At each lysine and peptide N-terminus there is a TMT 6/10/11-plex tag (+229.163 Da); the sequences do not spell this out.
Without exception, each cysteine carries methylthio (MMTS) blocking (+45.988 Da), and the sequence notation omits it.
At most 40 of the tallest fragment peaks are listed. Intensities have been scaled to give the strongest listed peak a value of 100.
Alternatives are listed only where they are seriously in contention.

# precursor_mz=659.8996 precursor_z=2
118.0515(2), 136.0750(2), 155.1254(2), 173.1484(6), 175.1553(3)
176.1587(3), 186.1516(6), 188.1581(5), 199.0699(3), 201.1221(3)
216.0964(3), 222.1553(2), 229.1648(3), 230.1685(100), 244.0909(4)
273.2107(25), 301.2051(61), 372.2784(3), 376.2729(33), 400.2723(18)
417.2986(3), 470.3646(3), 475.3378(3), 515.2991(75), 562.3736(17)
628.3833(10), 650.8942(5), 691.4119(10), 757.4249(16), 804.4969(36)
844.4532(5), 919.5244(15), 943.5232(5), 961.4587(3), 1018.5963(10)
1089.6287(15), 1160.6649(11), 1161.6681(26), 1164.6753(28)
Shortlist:
#1 AVDLESVK	0.99
Molecular formula: C53[13C]8H105N11[15N]2O18 | Monoisotopic mass: 1317.7910 Da | Mass error: -4.8 ppm | Explained intensity: 77% | Backbone bonds with an ion: 7 of 7 | Protein: Microtubule-associated protein 4 (Map4, Q5M7W5) | Neutral mass: 1317.785 Da | Stretches of unproven order: none
Assignments: 376.2729: y1 | 475.3378: y2 | 562.3736: y3 | 691.4119: y4 | 804.4969: y5 | 919.5244: y6 | 1018.5963: y7 | 301.2051: b1 | 400.2723: b2 | 515.2991: b3 | 628.3833: b4 | 757.4249: b5 | 844.4532: b6 | 943.5232: b7 | 273.2107: a1 | 372.2784: a2 | 650.8942: prec-H2O²⁺ | 230.1685: cleaved tag

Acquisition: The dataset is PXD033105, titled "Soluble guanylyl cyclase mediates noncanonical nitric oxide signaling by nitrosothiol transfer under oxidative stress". Species in the dataset: Mus musculus and Rattus norvegicus. The protease here was trypsin. Mass spectrometer: Q Exactive HF.